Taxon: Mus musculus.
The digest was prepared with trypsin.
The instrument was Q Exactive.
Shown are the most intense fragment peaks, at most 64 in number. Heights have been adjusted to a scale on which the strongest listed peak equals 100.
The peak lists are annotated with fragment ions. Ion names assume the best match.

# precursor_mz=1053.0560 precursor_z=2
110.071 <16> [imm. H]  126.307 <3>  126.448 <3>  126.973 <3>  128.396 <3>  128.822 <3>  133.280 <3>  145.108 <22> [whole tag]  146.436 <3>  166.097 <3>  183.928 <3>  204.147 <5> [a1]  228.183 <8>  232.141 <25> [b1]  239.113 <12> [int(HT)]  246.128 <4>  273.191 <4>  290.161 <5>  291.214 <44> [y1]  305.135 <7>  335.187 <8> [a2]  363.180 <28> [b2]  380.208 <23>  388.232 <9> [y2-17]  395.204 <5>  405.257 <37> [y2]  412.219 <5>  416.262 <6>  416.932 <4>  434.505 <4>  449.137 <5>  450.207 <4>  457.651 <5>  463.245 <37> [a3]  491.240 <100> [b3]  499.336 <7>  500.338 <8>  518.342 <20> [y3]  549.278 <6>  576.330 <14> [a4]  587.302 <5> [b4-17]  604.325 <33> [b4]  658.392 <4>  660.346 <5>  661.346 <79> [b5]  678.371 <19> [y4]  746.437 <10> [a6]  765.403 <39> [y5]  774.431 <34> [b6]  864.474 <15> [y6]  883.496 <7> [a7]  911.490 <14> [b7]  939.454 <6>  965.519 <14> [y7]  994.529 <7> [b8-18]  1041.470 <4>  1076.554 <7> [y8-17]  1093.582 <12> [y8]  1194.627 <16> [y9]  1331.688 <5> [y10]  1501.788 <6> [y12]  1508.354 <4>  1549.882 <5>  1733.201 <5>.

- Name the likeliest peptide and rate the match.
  {"[iTRAQ4plex]-SMQLGLHTQTVSC[Carbamidomethyl]LNK[iTRAQ4plex]": "99%"}

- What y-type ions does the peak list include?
  y1, y2, y3, y4, y5, y6, y7, y8, y9, y10 and y12.

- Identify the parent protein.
  Actin-like protein 7A (Actl7a, Q9QY84), residues 335 to 350.

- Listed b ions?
  b1, b2, b3, b4, b5, b6 and b7.